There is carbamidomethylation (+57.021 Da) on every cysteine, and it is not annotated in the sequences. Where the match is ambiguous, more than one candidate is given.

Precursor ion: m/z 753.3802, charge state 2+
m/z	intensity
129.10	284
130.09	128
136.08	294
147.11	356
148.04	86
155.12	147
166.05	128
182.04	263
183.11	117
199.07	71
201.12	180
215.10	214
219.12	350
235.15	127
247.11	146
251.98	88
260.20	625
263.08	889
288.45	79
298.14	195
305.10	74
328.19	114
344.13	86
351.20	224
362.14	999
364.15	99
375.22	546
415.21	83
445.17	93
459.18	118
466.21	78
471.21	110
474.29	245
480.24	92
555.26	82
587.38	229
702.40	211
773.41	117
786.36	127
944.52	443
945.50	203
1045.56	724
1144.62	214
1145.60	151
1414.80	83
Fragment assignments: y1-H2O (129.10) | y1-NH3 (130.09) | y1 (147.11) | VT-H2O internal (183.11) | VT internal (201.12) | b2 (215.10) | M(ox)V-CO internal (219.12) | M(ox)V internal (247.11) | y2 (260.20) | b3-H2O (344.13) | b3 (362.14) | y3 (375.22) | y4 (474.29) | y5 (587.38) | y6 (702.40) | y9 (944.52) | y10 (1045.56) | y11 (1144.62)
Likeliest peptide: VDM(ox)VTGNADLVDLK
P(correct): 0.99
Calculated monoisotopic mass: 1504.7443 Da
Precursor error: +1.0 ppm
Backbone bonds with an ion: 10 of 13
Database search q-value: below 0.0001
Protein match: Cell shape-determining protein (SP_1548, A0A0H2UR15)
Protein positions: 199-212
Measured neutral mass: 1504.746 Da
Order not shown by the fragments: V1-D2, G6-A8

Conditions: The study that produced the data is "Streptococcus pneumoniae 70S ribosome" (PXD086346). This one is from Streptococcus pneumoniae TIGR4. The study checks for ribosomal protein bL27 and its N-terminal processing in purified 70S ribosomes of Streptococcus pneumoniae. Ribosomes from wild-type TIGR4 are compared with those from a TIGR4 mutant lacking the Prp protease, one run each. Recorded for this sample: strain: TIGR4; material: purified 70S ribosome; genotype: wild type; extract: in-gel trypsin digest, three gel slices. Digested with trypsin. Instrument of acquisition: Q Exactive HF.